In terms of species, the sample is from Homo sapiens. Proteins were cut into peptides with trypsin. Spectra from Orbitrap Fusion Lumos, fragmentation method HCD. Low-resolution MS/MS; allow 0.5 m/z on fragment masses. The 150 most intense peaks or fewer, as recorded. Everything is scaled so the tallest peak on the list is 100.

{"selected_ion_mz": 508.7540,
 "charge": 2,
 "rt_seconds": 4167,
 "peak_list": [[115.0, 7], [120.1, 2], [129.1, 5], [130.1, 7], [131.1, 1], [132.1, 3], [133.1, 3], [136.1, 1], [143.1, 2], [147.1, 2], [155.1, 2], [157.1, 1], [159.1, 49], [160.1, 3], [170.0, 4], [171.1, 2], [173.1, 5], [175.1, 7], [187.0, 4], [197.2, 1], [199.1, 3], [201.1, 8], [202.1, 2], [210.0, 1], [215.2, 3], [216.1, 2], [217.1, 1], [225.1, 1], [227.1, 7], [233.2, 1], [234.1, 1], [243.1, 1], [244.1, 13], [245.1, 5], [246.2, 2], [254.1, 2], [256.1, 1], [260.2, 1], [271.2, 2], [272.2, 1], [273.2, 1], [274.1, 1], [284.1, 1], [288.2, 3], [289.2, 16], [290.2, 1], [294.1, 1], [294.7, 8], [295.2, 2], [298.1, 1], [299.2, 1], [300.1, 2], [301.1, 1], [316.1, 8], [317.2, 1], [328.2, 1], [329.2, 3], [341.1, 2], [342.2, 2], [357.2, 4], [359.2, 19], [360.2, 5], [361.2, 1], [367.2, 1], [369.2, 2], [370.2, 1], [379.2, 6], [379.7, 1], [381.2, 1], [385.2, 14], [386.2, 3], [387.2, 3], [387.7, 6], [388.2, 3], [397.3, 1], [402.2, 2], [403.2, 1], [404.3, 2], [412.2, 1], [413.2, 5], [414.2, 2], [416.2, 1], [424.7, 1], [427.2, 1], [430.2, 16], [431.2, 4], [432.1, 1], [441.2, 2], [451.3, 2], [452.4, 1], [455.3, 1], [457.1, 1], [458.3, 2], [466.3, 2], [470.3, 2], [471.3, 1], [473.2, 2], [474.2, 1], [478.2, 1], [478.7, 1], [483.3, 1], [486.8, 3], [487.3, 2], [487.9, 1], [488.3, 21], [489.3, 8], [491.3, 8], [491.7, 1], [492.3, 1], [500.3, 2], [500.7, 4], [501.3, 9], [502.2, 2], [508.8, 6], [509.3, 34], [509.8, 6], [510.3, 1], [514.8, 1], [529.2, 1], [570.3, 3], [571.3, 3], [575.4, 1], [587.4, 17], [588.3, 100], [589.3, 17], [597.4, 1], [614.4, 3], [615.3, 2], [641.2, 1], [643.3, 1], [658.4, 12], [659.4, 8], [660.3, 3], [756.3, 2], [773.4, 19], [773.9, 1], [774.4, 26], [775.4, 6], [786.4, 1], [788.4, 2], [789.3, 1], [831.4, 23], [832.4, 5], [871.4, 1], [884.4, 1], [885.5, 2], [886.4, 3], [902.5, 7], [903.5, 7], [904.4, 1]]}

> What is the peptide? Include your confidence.
[Carbamyl]-AEDAVEAIR (fairly high, 85%)

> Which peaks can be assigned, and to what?
488.3 = y4, 773.4 = y7, 359.2 = b3, 587.4 = y5, 430.2 = b4, 244.1 = b2, 658.4 = y6, 501.3 = a5, 489.3 = y4+i, 175.1 = y1, 902.5 = y8, 115.0 = b1, 360.2 = b3+i, 431.2 = b4+i, 288.2 = y2, 570.3 = y5-17, 341.1 = b3-18, 470.3 = y4-18

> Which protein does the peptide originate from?
RNA-binding protein 4B (RBM4B, Q9BQ04), residues 121 to 129; number of other genes with the same peptide: 1.